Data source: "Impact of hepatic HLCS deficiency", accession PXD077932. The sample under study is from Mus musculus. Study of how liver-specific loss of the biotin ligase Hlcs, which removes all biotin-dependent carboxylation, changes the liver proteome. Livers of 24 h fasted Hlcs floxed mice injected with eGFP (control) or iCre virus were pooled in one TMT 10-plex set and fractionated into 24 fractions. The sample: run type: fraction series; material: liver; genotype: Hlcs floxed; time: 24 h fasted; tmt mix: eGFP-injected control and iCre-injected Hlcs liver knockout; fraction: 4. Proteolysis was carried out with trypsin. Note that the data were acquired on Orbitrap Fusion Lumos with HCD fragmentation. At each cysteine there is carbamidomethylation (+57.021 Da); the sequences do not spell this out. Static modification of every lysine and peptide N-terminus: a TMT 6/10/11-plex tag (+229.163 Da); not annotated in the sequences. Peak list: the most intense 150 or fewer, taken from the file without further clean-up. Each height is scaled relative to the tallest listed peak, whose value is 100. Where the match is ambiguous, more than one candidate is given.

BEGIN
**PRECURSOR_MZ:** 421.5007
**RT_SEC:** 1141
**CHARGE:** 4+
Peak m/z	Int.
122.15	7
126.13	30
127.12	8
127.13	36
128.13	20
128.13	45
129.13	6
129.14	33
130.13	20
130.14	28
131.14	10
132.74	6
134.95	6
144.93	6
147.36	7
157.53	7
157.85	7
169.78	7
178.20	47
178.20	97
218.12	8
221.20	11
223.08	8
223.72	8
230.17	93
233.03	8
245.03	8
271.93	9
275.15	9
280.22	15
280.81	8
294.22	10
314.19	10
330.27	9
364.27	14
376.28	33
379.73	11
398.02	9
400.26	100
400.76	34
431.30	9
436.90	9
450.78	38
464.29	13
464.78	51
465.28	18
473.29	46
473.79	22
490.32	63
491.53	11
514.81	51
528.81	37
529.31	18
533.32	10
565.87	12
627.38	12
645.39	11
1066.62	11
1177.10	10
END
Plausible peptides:
  KPDEQHNK | 0.99
Modified residues: only the fixed ones
Formula: C65[13C]12H126N17[15N]3O21
Theoretical neutral mass: 1681.9720 Da
Precursor mass error: +1.0 ppm
Share of listed intensity explained: 59%
Backbone bonds with an ion: 6 of 7
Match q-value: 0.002
Taxon: Mus musculus
Measured neutral mass: 1681.974 Da
Stretches of unproven order: P2-D3
Ions assigned:
- 400.26: b3++
- 230.17: intact tag
- 490.32: y2+
- 464.78: b4++
- 473.29: y2-NH3+
- 128.13: tag reporter
- 528.81: b5++
- 127.13: tag reporter
- 400.76: b3++ iso1
- 129.14: tag reporter
- 376.28: y1+
- 126.13: tag reporter
- 130.14: tag reporter
- 130.13: tag reporter
- 128.13: tag reporter
- 465.28: b4++ iso1
- 529.31: b5++ iso1
- 627.38: y3+
- 294.22: b1++
- 314.19: y3++
- 131.14: tag reporter
- 127.12: tag reporter
- 129.13: tag reporter